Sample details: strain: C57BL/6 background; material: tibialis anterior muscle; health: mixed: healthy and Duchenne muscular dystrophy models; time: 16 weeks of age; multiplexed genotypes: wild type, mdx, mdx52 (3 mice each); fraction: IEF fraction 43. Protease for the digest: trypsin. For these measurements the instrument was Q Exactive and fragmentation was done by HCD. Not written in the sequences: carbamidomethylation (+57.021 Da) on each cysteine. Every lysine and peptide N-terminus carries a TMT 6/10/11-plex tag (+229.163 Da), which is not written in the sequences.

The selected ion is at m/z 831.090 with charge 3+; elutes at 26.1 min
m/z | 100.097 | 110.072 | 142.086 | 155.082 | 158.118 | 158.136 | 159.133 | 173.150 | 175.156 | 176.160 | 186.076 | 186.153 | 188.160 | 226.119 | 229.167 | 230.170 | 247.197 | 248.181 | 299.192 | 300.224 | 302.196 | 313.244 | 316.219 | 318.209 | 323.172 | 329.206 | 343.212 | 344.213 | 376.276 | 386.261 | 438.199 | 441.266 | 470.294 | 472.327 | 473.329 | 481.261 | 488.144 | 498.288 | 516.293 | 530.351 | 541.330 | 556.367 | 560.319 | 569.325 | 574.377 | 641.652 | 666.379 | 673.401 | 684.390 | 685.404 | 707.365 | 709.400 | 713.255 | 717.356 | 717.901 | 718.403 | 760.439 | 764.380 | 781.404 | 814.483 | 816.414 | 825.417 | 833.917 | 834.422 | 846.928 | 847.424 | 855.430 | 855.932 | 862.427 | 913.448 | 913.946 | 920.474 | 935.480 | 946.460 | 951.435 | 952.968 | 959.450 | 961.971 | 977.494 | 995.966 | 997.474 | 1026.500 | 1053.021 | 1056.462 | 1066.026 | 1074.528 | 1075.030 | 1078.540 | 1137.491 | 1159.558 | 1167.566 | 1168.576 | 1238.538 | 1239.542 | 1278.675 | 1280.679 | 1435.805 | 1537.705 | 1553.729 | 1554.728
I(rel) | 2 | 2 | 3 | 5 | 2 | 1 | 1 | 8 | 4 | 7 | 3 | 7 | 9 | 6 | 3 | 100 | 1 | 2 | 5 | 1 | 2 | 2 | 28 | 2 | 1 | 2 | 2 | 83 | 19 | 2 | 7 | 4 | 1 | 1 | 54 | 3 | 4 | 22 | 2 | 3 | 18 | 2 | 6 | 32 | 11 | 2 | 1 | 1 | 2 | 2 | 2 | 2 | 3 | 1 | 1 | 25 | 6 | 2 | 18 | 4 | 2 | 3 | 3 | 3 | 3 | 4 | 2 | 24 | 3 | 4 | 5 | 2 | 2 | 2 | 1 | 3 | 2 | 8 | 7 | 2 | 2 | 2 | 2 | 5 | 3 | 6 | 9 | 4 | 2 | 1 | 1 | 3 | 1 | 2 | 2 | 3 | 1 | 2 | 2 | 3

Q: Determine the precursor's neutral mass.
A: That works out to 2490.248 Da: (m/z − 1.00728) × 3.

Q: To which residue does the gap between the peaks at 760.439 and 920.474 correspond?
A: With a residue mass of 160.031, cysteine (C) with carbamidomethylation matches the gap of 160.035.

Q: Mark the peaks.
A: 230.170 = intact tag | 344.213 = b1 | 473.329 = y2 | 569.325 = b4 | 316.219 = a1 | 718.403 = y9²⁺ | 855.932 = y11²⁺ | 498.288 = b3 | 376.276 = y1 | 781.404 = b6 | 541.330 = a4 | 574.377 = y3 | 1075.030 = y16²⁺ M+1 | 961.971 = y13²⁺ | 977.494 = y7 | 438.199 = internal PGAPN[Deamidated] | 226.119 = internal PGA | 1074.528 = y16²⁺ | 760.439 = y5 | 155.082 = internal PG | 1056.462 = b8 | 913.946 = y12²⁺ M+1 | 488.144 = internal PN[Deamidated]CD | 441.266 = b2 | 1078.540 = y8 | 913.448 = y12²⁺ | 847.424 = y11-NH3²⁺ | 952.968 = y13-H2O²⁺ | 825.417 = p-NH3³⁺ | 481.261 = b3-NH3 | 846.928 = y11-H2O²⁺ | 920.474 = y6 | 556.367 = y3-H2O | 764.380 = b6-NH3 | 707.365 = b9²⁺ | 343.212 = y4-H2O²⁺ | 959.450 = b14²⁺ | 709.400 = y9-H2O²⁺ | 685.404 = y4-H2O | 1435.805 = y9 | 470.294 = a3 | 666.379 = b5 | 323.172 = internal PGAP

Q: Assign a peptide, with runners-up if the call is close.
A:
1. NPGAPN[Deamidated]CDKTGCGETPK [0.99]

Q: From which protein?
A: Sarcalumenin (Srl, Q7TQ48), residues 450 to 466.

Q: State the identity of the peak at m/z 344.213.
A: m/z: 344.213 | Ion: b1 | Description: the first residue (N), charge 1+

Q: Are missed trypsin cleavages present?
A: Total missed: 1 (after K9).

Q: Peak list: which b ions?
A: b1, b2, b3, b4, b5, b6, b8, b9 and b14.